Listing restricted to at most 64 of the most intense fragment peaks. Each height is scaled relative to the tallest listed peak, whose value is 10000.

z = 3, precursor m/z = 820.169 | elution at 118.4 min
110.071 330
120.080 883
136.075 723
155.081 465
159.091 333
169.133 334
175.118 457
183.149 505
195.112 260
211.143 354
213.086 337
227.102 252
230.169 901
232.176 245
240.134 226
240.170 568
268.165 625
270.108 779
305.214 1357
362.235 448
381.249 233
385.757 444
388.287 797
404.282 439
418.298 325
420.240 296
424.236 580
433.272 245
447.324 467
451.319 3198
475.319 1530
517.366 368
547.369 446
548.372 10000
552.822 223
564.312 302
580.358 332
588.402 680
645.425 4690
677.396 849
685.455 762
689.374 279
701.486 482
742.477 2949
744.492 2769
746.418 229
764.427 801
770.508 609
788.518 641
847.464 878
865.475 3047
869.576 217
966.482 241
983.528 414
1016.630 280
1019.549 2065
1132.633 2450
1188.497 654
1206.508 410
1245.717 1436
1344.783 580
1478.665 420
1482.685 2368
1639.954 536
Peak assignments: internal PG (155.081), internal IP-CO (183.149), internal IP (211.143), internal PGI (268.165), tag ion (305.214), internal PGII (381.249), b1 (433.272), y1 (451.319), y2 (548.372), b2 (564.312), b3 (677.396), y4 (744.492), b4-H2O (746.418), b4 (764.427), b5-H2O (847.464), b5 (865.475), b7 (1019.549), b8 (1132.633), b9 (1245.717), b10 (1344.783)
Matches:
1. [TMTpro]-QMLSTPGIIVVGTIPVPK[TMTpro] (prob. 95%)
PTMs: a TMTpro tag on the N-terminus and a TMTpro tag on K18
Molecular formula: C101[13C]14H198N22[15N]4O29S
Calculated mass: 2457.4890 Da
Intensity explained: 52%
Protein match: Cancer-related nucleoside-triphosphatase homolog (Ntpcr, Q9CQA9)
Position in protein: 131-148
Protein's organism: Mus musculus
Precursor neutral mass: 2457.485 Da
Residues the ladder does not order: P6-G7, V11-I14, P15-V16

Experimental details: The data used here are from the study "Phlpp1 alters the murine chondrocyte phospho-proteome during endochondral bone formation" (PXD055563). The biological material was derived from Mus musculus. Sample details: material: chondrocytes; extract: total protein (unenriched); fraction: 11. Peptides were generated by digestion with trypsin. The spectra were recorded on Orbitrap Fusion Lumos.